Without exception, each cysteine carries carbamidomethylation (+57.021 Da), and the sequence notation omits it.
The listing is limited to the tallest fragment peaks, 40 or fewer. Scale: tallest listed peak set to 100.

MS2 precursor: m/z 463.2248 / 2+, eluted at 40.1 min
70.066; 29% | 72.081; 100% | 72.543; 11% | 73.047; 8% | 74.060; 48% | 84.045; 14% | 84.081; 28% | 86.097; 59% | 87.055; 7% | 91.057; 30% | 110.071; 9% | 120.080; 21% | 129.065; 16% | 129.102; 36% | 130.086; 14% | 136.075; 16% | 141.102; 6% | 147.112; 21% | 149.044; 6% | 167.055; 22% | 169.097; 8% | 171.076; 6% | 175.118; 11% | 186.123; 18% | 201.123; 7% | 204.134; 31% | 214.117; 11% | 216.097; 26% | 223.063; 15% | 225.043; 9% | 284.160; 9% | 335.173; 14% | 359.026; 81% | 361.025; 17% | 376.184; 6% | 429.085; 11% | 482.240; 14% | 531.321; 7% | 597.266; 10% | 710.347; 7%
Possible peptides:
- TNIDFMGK (prob. 0.99)
Modifications: none | Theoretical neutral mass: 924.4375 Da | Precursor mass error: -2.7 ppm | Intensity explained: 44% | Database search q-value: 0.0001
Fragment assignments: {"imm. L/I": 86.097, "a1+": 74.060, "y1-H2O+": 129.102, "y2+": 204.134, "imm. K-NH3": 84.081, "b2+": 216.097, "y1+": 147.112, "imm. F": 120.080, "y2-H2O+": 186.123, "y1-NH3+": 130.086, "y3+": 335.173, "y4+": 482.240, "y5+": 597.266, "imm. N": 87.055, "y6+": 710.347, "IDF internal": 376.184}

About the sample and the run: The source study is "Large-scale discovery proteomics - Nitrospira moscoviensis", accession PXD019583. organism=Nitrospira moscoviensis. Conditions of this sample: run type: fraction series; strain: M-1; genome: NZ_CP011801.1; material: cells; medium: NOB mineral salts medium with nitrite; setting: membrane bioreactor, steady state; extract: soluble protein fraction, high pH reversed-phase fractionated; fraction: high pH fraction 4. The proteins underwent trypsin digestion. The instrument in this experiment was Q Exactive.